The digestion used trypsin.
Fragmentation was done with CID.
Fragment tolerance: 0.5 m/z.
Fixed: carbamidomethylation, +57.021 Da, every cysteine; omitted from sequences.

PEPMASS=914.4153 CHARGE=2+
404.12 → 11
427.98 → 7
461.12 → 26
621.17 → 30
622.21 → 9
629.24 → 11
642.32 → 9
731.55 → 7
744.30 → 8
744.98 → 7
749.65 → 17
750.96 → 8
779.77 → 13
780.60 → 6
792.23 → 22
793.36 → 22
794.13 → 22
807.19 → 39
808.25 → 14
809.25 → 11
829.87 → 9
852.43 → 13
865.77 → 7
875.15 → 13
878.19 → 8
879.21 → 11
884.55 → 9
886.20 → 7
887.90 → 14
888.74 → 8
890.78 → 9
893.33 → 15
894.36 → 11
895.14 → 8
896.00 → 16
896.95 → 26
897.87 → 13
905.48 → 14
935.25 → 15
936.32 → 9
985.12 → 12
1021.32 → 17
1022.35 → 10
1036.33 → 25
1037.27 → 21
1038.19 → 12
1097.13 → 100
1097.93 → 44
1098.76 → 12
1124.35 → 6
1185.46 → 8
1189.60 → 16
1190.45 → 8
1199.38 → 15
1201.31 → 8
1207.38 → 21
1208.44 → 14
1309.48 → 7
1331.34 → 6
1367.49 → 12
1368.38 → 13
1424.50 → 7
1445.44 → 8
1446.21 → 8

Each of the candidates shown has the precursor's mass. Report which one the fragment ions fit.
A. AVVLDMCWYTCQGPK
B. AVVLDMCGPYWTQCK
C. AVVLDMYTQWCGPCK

AVVLDMYTQWCGPCK, option C. Matched b and y ions per candidate: 5 for A, 5 for B and 17 for C.

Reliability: 0.99
Assignments:
ion	m/z
y6	807.19
y5	621.17
y4	461.12
y8	1036.33
b7	792.23
b10	1207.38
b9	1021.32
b8	893.33
y9	1199.38
y7	935.25
y6 iso1	808.25
b10 iso1	1208.44
precursor-18^2	905.48
y12^2	779.77
b11 iso1	1368.38
b11	1367.49
b6	629.24
y3	404.12
b9 iso1	1022.35
y5 iso1	622.21
y7 iso1	936.32
y11	1445.44
b12	1424.50